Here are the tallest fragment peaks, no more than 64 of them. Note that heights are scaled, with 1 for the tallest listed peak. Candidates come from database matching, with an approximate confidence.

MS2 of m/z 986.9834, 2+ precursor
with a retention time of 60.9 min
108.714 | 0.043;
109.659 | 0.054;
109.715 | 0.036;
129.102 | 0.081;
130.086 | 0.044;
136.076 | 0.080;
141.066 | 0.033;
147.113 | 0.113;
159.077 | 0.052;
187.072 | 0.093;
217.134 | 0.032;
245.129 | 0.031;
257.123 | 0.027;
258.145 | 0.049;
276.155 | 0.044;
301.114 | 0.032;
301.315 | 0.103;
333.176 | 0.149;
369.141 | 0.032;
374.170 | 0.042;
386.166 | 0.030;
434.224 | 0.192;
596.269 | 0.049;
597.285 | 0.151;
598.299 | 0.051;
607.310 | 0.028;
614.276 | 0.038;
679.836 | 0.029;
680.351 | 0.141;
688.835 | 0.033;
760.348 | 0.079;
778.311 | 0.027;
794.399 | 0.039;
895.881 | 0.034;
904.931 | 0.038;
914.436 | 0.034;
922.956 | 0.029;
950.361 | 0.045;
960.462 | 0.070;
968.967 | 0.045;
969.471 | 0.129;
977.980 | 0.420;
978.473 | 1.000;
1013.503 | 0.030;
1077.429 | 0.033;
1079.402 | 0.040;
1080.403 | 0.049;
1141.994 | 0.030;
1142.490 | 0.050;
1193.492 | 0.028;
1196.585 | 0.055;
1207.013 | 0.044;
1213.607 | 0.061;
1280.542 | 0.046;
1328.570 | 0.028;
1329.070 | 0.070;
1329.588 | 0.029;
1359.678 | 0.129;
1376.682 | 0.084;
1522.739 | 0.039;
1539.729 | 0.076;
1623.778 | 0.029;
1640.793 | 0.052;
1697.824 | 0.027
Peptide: QGAEIDGRSVSLYYTGEK
Posterior probability: 99%
Mods: none
Precursor mass error: -0.8 ppm
Protein match: Nucleolin (Ncl, P09405)
Species: Mus musculus
Neutral mass: 1971.952 Da
Interpreted peaks: y1 (147.113); y2 (276.155); y3 (333.176); y4 (434.224); y5 (597.285); y6 (760.348); y8 (960.462); y12 (1359.678); y12 2+ (680.351); y14 2+ (794.399); y17 2+ (922.956); b3 (257.123); b4 (386.166); b6 (614.276); b9 (914.436); b10 (1013.503); b12 (1213.607); b12 2+ (607.310); b13 (1376.682); b13 2+ (688.835); b14 (1539.729); b15 (1640.793); b16 (1697.824); y1-H2O (129.102); y1-NH3 (130.086); y2-H2O (258.145); b4-NH3 (369.141); b6-H2O (596.269); b12-NH3 (1196.585); b12-H2O 2+ (598.299); b13-H2O 2+ (679.836); b14-NH3 (1522.739); b15-NH3 (1623.778); b17-H2O 2+ (904.931); precursor-H2O 2+ (977.980); precursor-NH3 2+ (978.473); TG-H2O internal (141.066); TG internal (159.077); imm. Y (136.076)
Another precursor seems to contribute: GENPFEIQDHPQDQQIEGDEEDEEK/3 at m/z 985.75, with b2 (187.072); b3 (301.114); y6 (778.311); y8 (950.361); y9 (1079.402)

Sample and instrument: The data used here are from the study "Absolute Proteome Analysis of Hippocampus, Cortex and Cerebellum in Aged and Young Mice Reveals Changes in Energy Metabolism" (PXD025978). Sample species: Mus musculus. Sample conditions: strain: C57BL/10J; extract: SDS lysate, MED FASP LysC and trypsin digest. The protease used was trypsin. Instrument: Q Exactive HF, HCD.